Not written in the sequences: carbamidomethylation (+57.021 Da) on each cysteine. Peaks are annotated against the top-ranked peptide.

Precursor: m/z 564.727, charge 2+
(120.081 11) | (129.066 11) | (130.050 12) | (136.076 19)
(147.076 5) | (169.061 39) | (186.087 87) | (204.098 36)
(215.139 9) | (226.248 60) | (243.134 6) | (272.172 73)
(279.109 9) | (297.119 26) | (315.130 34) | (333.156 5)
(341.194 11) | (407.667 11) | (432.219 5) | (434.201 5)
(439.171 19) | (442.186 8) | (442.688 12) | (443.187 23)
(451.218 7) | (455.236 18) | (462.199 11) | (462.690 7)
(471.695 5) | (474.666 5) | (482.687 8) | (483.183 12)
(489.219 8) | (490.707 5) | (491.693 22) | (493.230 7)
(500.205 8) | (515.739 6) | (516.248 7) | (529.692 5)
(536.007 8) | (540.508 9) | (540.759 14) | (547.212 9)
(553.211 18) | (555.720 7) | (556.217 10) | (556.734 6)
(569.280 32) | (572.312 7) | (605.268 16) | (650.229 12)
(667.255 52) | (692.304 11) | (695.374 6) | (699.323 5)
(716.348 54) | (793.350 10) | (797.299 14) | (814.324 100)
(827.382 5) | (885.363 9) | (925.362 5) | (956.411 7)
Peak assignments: y2 +PR (272.172) | y3 +S(ph) (439.171) | y4 +N (553.211) | y5 +N (667.255) | y6 +F (814.324) | y6 2+ (407.667) | y7 2+ +Q (471.695) | y8 2+ +G (500.205) | b1 +(ac)-S (130.050) | b3 +GQ (315.130) | b4 +F (462.199) | y3-H3PO4 (341.194) | y4-H3PO4 (455.236) | y5-H3PO4 (569.280) | y5-NH3 (650.229) | y6-H3PO4 (716.348) | y6-NH3 (797.299) | y7-NH3 (925.362) | y7-H2O 2+ (462.690) | y8-H3PO4 2+ (451.218) | y8-NH3 2+ (491.693) | b2-H2O (169.061) | b3-H2O (297.119) | a4 (434.201) | p-H3PO4 2+ (515.739) | p-H2O 2+ (555.720) | p-NH3 2+ (556.217) | int GQ (186.087) | int GQF (333.156) | Imm-F (120.081)
What it could be:
1. (ac)-SGQFNNS(ph)PR [very high, 99%]
PTMs: acetylation on the N-terminus and phosphorylation on S7
Monoisotopic mass: 1127.4397 Da
Share of listed intensity explained: 65%
Bond coverage: 7 of 8
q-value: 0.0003
Order not shown by the fragments: P8-R9

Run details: Source organism: Arabidopsis thaliana. Phosphopeptides enriched by HAMMOC (hydroxy acid-modified metal oxide chromatography); label-free quantification by data-dependent acquisition on a Q Exactive. Conditions of this sample: strain: Col-0; genotype: wild type; material: root; treatment: abscisic acid (ABA); dose: 50 µM; time: 0 min; extract: phosphopeptide enrichment (HAMMOC). The protease here was trypsin. The spectra come from Q Exactive, and fragmentation was by HCD.